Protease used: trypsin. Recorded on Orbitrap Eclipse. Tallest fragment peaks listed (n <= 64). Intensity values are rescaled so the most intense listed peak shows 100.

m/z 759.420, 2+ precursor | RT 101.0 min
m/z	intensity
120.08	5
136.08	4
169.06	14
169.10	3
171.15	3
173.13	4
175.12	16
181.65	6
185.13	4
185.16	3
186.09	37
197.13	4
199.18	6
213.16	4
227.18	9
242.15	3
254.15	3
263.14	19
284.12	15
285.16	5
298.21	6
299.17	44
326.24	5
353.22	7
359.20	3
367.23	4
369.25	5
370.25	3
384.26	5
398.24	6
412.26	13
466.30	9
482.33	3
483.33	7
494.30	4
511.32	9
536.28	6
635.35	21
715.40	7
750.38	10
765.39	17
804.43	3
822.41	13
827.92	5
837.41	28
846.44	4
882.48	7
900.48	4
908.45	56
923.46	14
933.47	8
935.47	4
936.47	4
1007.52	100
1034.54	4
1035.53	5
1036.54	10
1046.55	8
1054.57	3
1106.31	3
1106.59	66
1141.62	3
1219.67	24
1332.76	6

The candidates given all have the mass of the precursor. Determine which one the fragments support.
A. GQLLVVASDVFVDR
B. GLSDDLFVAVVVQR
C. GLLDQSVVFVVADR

Answer: A
The matched b and y ions number 14 for A, 1 for B and 1 for C.

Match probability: 99%
Fragment matches: 1007.52 y_9, 1106.59 y_10, 908.45 y_8, 299.17 b_3, 186.09 b_2, 837.41 y_7, 1219.67 y_11, 635.35 y_5, 175.12 y_1, 169.06 b_2-NH3, 412.26 b_4, 750.38 y_6, 511.32 b_5, 227.18 int. LL, 483.33 a_5, 1332.76 y_12, 536.28 y_4, 199.18 int. LL-CO, 384.26 a_4, 120.08 imm F, 326.24 int. LLV, 494.30 b_5-NH3, 213.16 int. LV, 185.16 int. LV-CO, 242.15 int. QL
Likely also present: ALLALLTGPPPDSPR, charge 2, m/z 759.44; its peaks: 185.13 b_2, 298.21 b_3, 359.20 y_3, 369.25 b_4, 482.33 b_5, 765.39 y_7, 822.41 y_8, 923.46 y_9, 1036.54 y_10